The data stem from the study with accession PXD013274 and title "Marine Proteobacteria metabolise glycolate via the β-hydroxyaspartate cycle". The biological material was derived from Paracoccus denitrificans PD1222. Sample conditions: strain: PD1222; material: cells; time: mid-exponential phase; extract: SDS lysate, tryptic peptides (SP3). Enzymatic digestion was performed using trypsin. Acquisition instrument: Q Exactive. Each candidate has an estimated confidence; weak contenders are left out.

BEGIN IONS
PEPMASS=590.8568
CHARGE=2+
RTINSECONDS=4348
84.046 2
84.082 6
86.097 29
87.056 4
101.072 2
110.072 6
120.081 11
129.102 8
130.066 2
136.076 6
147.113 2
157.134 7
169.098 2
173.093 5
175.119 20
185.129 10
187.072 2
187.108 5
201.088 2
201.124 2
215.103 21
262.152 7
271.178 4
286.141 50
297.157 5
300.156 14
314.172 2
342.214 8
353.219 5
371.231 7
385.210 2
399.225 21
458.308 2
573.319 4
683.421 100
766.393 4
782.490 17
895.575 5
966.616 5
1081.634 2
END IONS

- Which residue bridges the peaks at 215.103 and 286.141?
  The step is 71.038; alanine (A) has residue mass 71.037 and matches it.

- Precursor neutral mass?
  Applying (m/z − 1.00728) × 2 yields 1179.699 Da.

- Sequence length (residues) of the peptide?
  Residue count: 11.

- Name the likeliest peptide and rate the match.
  VDALVPQALVR (0.99)

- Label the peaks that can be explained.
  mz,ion
683.42,y6
286.14,b3
86.10,immonium L/I
215.10,b2
399.23,b4
175.12,y1
782.49,y7
300.16,internal-DAL
185.13,internal-AL
342.21,y6++
157.13,internal-AL-CO
371.23,a4
187.11,a2
895.58,y8
297.16,internal-PQA
966.62,y9
187.07,internal-DA
458.31,y4
84.05,immonium Q-NH3
101.07,immonium Q
1081.63,y10

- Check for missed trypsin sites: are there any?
  The peptide contains none.

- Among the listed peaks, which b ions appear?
  b2, b3 and b4.